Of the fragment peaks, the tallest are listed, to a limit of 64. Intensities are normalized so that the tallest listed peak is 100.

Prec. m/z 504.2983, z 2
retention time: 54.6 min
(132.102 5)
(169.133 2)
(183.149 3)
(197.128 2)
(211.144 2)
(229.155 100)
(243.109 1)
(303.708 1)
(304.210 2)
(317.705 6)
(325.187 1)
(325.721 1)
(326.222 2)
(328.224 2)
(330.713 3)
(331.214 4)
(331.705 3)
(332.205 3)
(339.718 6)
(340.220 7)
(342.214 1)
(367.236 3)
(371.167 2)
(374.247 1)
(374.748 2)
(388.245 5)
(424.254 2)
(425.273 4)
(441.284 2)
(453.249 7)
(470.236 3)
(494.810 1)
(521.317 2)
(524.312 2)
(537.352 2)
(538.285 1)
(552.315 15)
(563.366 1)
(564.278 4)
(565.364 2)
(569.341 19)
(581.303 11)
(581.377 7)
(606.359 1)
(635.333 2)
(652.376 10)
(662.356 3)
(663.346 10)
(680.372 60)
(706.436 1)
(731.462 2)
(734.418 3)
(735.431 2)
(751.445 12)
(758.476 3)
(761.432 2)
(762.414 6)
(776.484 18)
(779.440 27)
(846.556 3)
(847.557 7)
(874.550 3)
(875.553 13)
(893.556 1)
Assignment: VPLGGQQVPL (confident)
PTMs: none
Calculated monoisotopic mass: 1006.5811 Da
Precursor error: +0.9 ppm
Source protein: Interferon-induced 35 kDa protein (IFI35, P80217)
Organism: Homo sapiens
What each peak is: 132.102 y1, 169.133 a2, 197.128 b2, 211.144 y2-H2O, 229.155 y2, 243.109 internal-GGQ, 325.187 internal-QVP, 328.224 y3, 367.236 b4, 371.167 internal-GGQQ, 424.254 b5, 552.315 b6, 581.303 internal-PLGGQQ, 652.376 a7, 662.356 b7-H2O, 663.346 b7-NH3, 680.372 b7, 751.445 a8, 761.432 b8-H2O, 762.414 b8-NH3, 779.440 b8

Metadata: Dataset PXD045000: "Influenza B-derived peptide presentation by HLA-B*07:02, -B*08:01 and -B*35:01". The sample was taken from Homo sapiens. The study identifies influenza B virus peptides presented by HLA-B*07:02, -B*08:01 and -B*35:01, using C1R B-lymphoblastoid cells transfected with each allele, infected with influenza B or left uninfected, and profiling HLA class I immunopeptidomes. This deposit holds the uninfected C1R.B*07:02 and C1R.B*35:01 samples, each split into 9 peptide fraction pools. The sample: strain: C1R.B*07:02; material: B-lymphoblastoid cells; genotype: transfected with HLA-B*07:02; treatment: uninfected; extract: HLA class I peptides immunopurified with W6/32 antibody; fraction: pool 7. The workflow contained no protease digestion step. Tandem mass spectra were obtained on Q Exactive.